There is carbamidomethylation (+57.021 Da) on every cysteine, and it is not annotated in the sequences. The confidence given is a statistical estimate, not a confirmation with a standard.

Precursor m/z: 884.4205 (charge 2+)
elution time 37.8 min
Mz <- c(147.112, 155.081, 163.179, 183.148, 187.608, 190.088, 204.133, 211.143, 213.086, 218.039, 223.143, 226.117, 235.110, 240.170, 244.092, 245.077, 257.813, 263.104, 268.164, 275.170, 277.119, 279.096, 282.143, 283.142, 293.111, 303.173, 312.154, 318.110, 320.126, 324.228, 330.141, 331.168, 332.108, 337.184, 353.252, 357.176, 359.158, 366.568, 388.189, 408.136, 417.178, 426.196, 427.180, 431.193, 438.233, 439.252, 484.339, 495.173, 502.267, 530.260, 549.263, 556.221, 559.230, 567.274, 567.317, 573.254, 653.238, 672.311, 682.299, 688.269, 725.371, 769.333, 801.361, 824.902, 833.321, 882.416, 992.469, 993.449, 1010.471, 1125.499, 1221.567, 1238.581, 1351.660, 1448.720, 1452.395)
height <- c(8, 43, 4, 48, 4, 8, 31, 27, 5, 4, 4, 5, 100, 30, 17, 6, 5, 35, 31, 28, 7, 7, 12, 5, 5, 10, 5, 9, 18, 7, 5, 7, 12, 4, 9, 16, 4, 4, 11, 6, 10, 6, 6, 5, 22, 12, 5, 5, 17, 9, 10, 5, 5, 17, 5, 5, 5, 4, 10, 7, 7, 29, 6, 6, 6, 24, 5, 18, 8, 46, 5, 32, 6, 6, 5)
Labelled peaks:
- 147.112: y1
- 155.081: int(GP)
- 183.148: int(PI-CO)
- 204.133: y2
- 211.143: int(PI)
- 235.110: a2
- 244.092: int(DQ)
- 245.077: int(DE)
- 263.104: b2
- 268.164: int(GPI)
- 275.170: y3
- 293.111: int(EY)
- 320.126: b3
- 324.228: int(PII)
- 332.108: int(SDE)
- 357.176: int(IDQ)
- 408.136: int(DEY)
- 417.178: b4
- 438.233: y4
- 439.252: int(PIID)
- 495.173: int(SDEY)
- 502.267: a5
- 530.260: b5
- 549.263: y5-H2O
- 567.274: y5
- 682.299: y6
- 769.333: y7
- 882.416: y8
- 992.469: y9-H2O
- 993.449: y9-NH3
- 1010.471: y9
- 1125.499: y10
- 1238.581: y11
- 1351.660: y12
- 1448.720: y13
Likeliest peptide: M[Dioxidation]VGPIIDQLSDEYAGK
Confidence in the match: probable, 85%
Molecular formula: C76H122N18O28S | Matched intensity: 74% | Bonds covered: 14 of 15 | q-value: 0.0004 | Protein match: Thioredoxin (Fjoh_1343, A5FK98) | Organism: Flavobacterium johnsoniae | Residues whose order the peaks leave open: M1-V2

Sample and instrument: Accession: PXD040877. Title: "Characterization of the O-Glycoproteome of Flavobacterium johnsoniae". Sample from Flavobacterium johnsoniae UW101. The sample: strain: UW101; material: soluble fraction; extract: SDS-PAGE gel bands, trypsin digest. Protease used: trypsin. MS used: Orbitrap Fusion Lumos.